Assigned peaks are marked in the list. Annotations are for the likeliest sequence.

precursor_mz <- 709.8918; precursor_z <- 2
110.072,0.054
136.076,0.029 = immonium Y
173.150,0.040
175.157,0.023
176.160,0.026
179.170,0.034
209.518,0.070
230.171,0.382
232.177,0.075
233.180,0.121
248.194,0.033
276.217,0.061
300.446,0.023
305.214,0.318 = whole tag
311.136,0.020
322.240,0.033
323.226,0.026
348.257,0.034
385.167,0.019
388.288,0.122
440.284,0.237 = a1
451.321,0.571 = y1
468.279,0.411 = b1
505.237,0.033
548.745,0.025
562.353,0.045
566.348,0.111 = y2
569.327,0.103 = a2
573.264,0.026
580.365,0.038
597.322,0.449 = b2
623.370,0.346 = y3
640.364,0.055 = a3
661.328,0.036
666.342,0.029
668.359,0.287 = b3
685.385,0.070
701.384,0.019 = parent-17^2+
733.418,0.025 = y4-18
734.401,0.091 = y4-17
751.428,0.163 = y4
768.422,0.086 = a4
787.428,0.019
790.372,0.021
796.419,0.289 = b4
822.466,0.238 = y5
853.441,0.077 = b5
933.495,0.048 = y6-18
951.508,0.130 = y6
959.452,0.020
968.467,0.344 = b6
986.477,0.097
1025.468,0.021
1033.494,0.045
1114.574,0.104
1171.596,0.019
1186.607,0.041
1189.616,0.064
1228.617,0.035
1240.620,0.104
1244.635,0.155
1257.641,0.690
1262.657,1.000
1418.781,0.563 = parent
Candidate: (tmtpro)-YEAQGDK(tmtpro)
Chance of being right: 99%
Modifications: a TMTpro tag on the N-terminus and a TMTpro tag on K7
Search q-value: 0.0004
From protein: Vacuolar protein sorting-associated protein 4B (VPS4B, O75351)
Residues: 47-53
Taxon: Homo sapiens
Residues the ladder does not order: none

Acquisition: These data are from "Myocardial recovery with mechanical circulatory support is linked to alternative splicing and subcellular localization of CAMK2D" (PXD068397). Sample origin: Homo sapiens. The peptides come from proteins digested with trypsin. The instrument in this experiment was Q Exactive HF-X. Fragment m/z values are singly charged equivalents where a charge could be assigned, and as recorded otherwise.